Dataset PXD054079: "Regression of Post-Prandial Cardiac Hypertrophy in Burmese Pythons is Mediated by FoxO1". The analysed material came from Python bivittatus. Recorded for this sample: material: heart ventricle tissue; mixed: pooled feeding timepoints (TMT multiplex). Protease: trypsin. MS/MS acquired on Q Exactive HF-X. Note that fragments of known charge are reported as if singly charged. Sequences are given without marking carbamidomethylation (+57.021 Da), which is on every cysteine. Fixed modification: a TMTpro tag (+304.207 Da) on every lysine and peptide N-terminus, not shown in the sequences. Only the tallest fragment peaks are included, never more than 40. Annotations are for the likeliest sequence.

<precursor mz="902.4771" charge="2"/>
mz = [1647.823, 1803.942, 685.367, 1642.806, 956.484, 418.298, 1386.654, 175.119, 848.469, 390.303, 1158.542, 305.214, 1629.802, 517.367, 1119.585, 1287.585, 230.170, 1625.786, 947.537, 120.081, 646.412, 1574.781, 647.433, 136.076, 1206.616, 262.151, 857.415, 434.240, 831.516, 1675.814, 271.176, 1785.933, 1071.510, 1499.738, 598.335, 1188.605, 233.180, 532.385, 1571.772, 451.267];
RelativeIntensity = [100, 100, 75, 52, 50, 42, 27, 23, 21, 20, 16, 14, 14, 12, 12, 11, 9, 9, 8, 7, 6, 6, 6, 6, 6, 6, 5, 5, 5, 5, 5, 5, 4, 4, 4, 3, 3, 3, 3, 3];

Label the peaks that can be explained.
y1 at 175.119, y3 at 451.267, y4 at 598.335, y5 at 685.367, y7 at 857.415, y8 at 956.484, y9 at 1071.510, y10 at 1158.542, y11 at 1287.585, y12 at 1386.654, b1 at 418.298, b2 at 517.367, b3 at 646.412, b5 at 848.469, b6 at 947.537, b8 at 1119.585, b9 at 1206.616, y2-17 at 271.176, y3-17 at 434.240, b9-18 at 1188.605, a1 at 390.303, precursor at 1803.942, imm. F at 120.081, imm. Y at 136.076, intact tag at 305.214

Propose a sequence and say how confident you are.
IVESDVGDSFYIR
Confidence: very high, 99%

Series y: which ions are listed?
y1, y3, y4, y5, y7, y8, y9, y10, y11 and y12.

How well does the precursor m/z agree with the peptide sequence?
The mass error is +1.2 ppm, as the calculated m/z is 902.4760.